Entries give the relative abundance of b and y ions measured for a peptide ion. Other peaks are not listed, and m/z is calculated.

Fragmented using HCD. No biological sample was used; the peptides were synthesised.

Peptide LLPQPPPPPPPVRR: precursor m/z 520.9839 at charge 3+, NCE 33
175.12 130 y1
227.18 80 b2
312.70 20 y5²⁺
361.23 110 y6²⁺
409.75 220 y7²⁺
458.28 559 y8²⁺
506.81 430 y9²⁺
527.34 20 y4
555.33 999 y10²⁺
619.36 20 y11²⁺
624.39 40 y5
646.39 50 b6
667.89 110 y12²⁺
721.45 50 y6
818.50 50 y7
915.55 80 y8
1012.61 20 y9
1109.66 10 y10

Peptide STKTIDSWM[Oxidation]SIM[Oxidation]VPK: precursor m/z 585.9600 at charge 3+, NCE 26
147.11 264 y1
159.09 500 b3²⁺
189.09 59 b2
244.17 558 y2
343.23 88 y3
419.21 206 y7²⁺
460.23 147 b8²⁺
490.27 206 y4
512.25 118 y8²⁺
531.31 88 b5
533.75 88 b9²⁺
603.35 206 y5
646.34 176 b6
690.39 999 y6
707.32 59 b12²⁺
733.37 294 b7
784.40 88 y13²⁺
837.42 529 y7
919.45 235 b8

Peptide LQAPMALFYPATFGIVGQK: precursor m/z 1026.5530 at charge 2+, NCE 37
147.11 110 y1
242.15 999 b2
275.17 50 y2
313.19 320 b3
332.19 589 y3
410.24 30 b4
431.26 679 y4
509.29 20 y10²⁺
541.28 50 b5
544.35 140 y5
601.37 549 y6
612.32 100 b6
725.40 70 b7
748.44 280 y7
849.48 280 y8
872.47 50 b8
920.52 80 y9
1017.57 999 y10
1035.53 20 b9
1180.64 330 y11
1327.70 180 y12
1440.79 60 y13
1511.83 20 y14
1739.92 20 y16

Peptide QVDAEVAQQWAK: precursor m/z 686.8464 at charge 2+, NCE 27
147.11 150 y1
218.15 170 y2
228.13 310 b2
343.16 90 b3
404.23 210 y3
414.20 60 b4
415.73 10 y7²⁺
515.77 30 y9²⁺
532.29 210 y4
543.24 100 b5
642.31 70 b6
660.35 270 y5
713.35 30 b7
731.38 999 y6
830.45 739 y7
841.41 20 b8
959.49 410 y8
969.46 20 b9
1030.53 260 y9
1145.56 929 y10
1155.54 20 b10
1244.63 60 y11

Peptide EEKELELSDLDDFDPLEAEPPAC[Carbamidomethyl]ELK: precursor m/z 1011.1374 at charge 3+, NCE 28
147.11 30 y1
260.20 30 y2
359.18 20 y6²⁺
387.19 20 b3
407.71 100 y7²⁺
516.23 30 b4
549.27 30 y4
620.31 20 y5
629.31 40 b5
677.34 80 y12²⁺
717.36 120 y6
734.85 20 y13²⁺
758.36 50 b6
808.39 50 y14²⁺
814.41 999 y7
839.87 20 b14²⁺
871.44 50 b7
943.46 130 y8
958.47 40 b8
1014.49 230 y9
1073.50 40 b9
1143.54 140 y10
1186.58 30 b10
1242.07 30 b22²⁺
1256.62 50 y11
1301.61 30 b11
1323.11 20 y23²⁺
1353.67 120 y12
1416.64 40 b12
1678.73 100 b14

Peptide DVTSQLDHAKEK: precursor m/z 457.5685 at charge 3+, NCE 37
147.11 689 y1
215.10 899 b2
276.16 529 y2
306.68 170 y5²⁺
316.15 40 b3
364.19 110 y6²⁺
404.25 519 y3
420.73 110 y7²⁺
475.29 739 y4
484.76 100 y8²⁺
528.28 559 y9²⁺
578.80 360 y10²⁺
612.35 999 y5
727.37 899 y6
840.46 869 y7
968.52 210 y8
1055.55 100 y9

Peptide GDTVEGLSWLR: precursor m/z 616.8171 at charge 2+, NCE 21
173.06 10 b2
175.12 90 y1
274.10 230 b3
288.20 90 y2
373.17 220 b4
430.73 20 y7²⁺
474.28 140 y3
480.27 70 y8²⁺
502.21 190 b5
530.79 140 y9²⁺
559.24 40 b6
561.31 460 y4
672.32 140 b7
674.40 110 y5
731.42 769 y6
759.35 60 b8
860.46 999 y7
945.43 20 b9
959.53 140 y8
1058.52 30 b10
1060.58 20 y9

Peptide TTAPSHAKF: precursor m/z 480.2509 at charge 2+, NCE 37
166.09 227 y1
203.10 659 b2
294.18 295 y2
343.68 659 y6²⁺
379.20 159 y7²⁺
502.28 431 y4
589.31 409 y5
686.36 999 y6
757.40 681 y7
858.45 68 y8

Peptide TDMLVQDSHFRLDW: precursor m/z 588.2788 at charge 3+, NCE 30
205.10 180 y1
217.08 879 b2
320.12 90 y2
348.12 320 b3
433.21 40 y3
437.22 50 y6²⁺
461.21 60 b4
480.74 130 y7²⁺
538.25 80 y8²⁺
560.27 10 b5
589.31 320 y4
602.28 350 y9²⁺
651.81 999 y10²⁺
708.36 639 y11²⁺
736.38 200 y5
773.88 539 y12²⁺
831.39 170 y13²⁺
873.44 100 y6
960.47 150 y7
1075.50 240 y8
1203.55 190 y9
1302.62 70 y10
1415.71 10 y11